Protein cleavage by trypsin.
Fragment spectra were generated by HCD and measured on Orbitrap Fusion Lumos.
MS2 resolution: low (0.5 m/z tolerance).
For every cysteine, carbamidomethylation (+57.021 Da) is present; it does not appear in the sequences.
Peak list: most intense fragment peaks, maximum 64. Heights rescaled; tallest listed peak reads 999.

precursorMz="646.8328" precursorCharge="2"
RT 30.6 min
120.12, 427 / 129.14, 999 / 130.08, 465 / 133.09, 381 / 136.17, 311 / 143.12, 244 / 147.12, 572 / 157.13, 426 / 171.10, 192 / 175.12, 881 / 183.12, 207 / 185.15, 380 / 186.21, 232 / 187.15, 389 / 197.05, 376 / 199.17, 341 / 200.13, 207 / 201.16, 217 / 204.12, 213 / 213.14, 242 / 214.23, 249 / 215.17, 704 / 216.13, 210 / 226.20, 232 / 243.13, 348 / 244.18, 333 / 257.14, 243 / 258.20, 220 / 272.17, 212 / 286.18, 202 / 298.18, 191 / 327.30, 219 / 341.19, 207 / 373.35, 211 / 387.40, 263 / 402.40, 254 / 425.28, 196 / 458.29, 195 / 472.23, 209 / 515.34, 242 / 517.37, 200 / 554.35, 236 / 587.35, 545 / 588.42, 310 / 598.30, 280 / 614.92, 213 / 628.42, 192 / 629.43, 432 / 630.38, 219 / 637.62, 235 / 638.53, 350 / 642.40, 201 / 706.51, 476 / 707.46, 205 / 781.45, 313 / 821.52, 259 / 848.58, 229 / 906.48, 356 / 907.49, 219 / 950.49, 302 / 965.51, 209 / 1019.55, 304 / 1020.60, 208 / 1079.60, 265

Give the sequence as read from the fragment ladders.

From precursor m/z 646.8328 and charge 2+, the neutral mass comes to 1291.651 Da.

y series from the C-terminal end, starting value H2O + H+ (19.018):
y1 175.12: +156.10 = R
y3 387.40: +212.28 = a gap, perhaps D + P, or L/I + V
y4 458.29: +70.89 = A
y6 706.51: +248.22 = a gap, perhaps F + T, or M(+15.99) + T
y7 821.52: +115.01 = D
y8 950.49: +128.97 = E
y9 1079.60: +129.11 = E
Step from the final y ion to the whole peptide (MH+): 213.06 = a gap, perhaps G + R, or N + V

In the b series, reading runs from the N-terminus and begins at a proton (1.007):
b2 214.23: +213.22 = a gap, perhaps G + R, or N + V
b4 472.23: +258.00 = possibly E + E
b5 587.35: +115.12 = D
b 906.48: +319.13 = a gap, perhaps R + Y
b 1019.55: +113.07 = L/I
Remaining mass between the last b ion and MH+ - H2O: 255.10 = a gap, perhaps R + V

The complement of y 175.12 lies 99.00 from b 1019.55: V

These singly charged ions give only part of the sequence: {213.22}EED{248.22}ALVR. Each L may be isoleucine.

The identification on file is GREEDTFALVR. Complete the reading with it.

GR weighs 213.123, for the gap of 213.22.
TF weighs 248.116, for the gap of 248.22.
Its calculated mass is 1291.652 Da, and the precursor gives 1291.651.

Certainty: firm
Interpreted peaks:
  175.12 y1
  387.40 y3
  458.29 y4
  706.51 y6
  821.52 y7
  950.49 y8
  1079.60 y9
  214.23 b2
  472.23 b4
  587.35 b5
  906.48 b8
  1019.55 b9
  157.13 y1-H2O
  120.12 Imm-F
  707.46 y6 13C
  907.49 b8 13C
  1020.60 b9 13C